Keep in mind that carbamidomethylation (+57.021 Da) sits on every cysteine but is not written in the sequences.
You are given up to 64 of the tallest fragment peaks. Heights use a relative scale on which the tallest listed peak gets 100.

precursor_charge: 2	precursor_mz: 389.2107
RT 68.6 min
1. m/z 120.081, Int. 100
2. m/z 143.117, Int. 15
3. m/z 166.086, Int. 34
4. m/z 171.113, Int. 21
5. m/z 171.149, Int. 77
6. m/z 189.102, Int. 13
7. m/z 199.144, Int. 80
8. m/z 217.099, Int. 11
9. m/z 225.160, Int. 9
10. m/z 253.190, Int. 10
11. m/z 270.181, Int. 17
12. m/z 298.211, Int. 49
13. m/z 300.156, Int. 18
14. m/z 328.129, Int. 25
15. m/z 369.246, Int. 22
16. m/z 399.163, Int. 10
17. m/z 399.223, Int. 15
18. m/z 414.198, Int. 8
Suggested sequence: VVVAENF [90%]
Chemical formula: C36H56N8O11; Precursor mass error: -0.0 ppm; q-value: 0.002; Source protein: Protein disulfide-isomerase A3 (PDIA3, P30101); Residues: 380-386; Measured neutral mass: 776.407 Da; Order not fixed by the main ion series: E5-N6
Annotation: 120.081 = imm. F | 143.117 = internal VA-CO | 166.086 = y1 | 171.113 = internal VA | 171.149 = a2 | 199.144 = b2 | 270.181 = internal VVA | 298.211 = b3 | 300.156 = internal VAE | 369.246 = b4 | 399.223 = internal VVAE | 414.198 = internal VAEN

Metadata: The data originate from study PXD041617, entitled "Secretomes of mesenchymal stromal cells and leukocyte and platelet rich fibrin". Species sampled: Homo sapiens. Conditions of this sample: material: L-PRF conditioned medium; extract: conditioned medium, 3 kDa ultrafiltration. Protease used: trypsin. Mass spectrometer: LTQ Orbitrap Elite. Fragmentation method: HCD.